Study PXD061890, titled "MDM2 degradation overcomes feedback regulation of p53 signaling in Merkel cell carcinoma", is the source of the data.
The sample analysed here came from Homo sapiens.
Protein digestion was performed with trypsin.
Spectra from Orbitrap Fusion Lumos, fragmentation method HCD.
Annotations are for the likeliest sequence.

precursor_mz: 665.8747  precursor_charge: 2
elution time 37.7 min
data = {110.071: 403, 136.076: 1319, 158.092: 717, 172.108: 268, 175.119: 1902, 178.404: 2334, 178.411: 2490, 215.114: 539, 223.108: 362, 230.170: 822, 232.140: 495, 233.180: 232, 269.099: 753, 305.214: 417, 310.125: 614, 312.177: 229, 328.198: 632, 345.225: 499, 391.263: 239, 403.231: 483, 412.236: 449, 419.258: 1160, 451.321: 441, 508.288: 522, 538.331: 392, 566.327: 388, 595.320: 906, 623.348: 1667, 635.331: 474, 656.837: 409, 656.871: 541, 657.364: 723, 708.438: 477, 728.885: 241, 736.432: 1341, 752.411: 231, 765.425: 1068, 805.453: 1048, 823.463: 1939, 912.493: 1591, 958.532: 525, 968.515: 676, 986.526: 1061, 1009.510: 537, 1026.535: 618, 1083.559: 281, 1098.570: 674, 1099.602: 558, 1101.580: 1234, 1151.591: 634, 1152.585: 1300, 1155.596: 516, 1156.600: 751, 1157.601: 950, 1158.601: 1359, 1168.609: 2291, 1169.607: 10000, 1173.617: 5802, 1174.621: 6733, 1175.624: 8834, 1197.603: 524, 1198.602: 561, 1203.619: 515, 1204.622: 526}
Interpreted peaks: y1 = 175.119; y2 = 232.140; y3 = 345.225; y4 = 508.288; y5 = 595.320; y7 = 765.425; y8 = 912.493; b1 = 419.258; b2 = 566.327; b3 = 623.348; b4 = 736.432; b5 = 823.463; b6 = 986.526; b7 = 1099.602; y1-NH3 = 158.092; y2-NH3 = 215.114; y3-NH3 = 328.198; b5-H2O = 805.453; b6-H2O = 968.515; a1 = 391.263; a2 = 538.331; a4 = 708.438; a6 = 958.532; parent-H2O++ = 656.871; parent-NH3++ = 657.364; imm. Y = 136.076; cleaved tag = 305.214
Possible sequences:
#1 (tmtpro)-NFGISYLGR, probability 99%
Monoisotopic mass: 1329.7366 Da
Error: -1.3 ppm
Share of listed intensity explained: 29%
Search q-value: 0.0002
Taxon: Homo sapiens
Measured neutral mass: 1329.735 Da
Order not fixed by the main ion series: none